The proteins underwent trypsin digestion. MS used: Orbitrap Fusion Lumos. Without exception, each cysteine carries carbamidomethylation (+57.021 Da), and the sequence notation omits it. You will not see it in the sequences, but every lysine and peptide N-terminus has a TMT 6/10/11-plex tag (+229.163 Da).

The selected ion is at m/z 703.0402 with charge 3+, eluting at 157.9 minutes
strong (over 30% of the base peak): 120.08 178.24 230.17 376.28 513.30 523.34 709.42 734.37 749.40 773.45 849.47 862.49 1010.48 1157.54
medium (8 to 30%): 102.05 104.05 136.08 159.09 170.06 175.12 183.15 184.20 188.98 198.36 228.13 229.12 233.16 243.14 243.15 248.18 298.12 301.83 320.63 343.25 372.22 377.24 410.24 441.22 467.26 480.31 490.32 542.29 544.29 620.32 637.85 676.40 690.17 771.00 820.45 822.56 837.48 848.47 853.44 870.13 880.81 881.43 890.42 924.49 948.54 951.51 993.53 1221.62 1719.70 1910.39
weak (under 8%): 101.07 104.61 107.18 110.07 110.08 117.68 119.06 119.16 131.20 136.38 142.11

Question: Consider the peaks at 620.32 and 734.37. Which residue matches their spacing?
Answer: The gap comes to 114.05. The residue that fits is asparagine (N), residue mass 114.04.

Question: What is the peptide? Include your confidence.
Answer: FQDNFEFIQWFK (99%)

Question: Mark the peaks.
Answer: imm(Q) (101.07) | imm(E) (102.05) | imm(F) (120.08) | imm(W) (159.09) | cleaved tag (230.17) | y1 (376.28) | b1 (377.24) | y2 (523.34) | b3 (620.32) | y3 (709.42) | b4 (734.37) | y4-NH3 (820.45) | y4 (837.48) | a5 (853.44) | b5 (881.43) | b6 (1010.48) | b7 (1157.54)

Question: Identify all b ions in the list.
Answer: b1, b3, b4, b5, b6 and b7.

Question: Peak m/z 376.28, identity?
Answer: m/z 376.28 is due to y1, that is, the last residue (K), charge 1+.

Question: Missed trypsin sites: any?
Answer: No missed sites.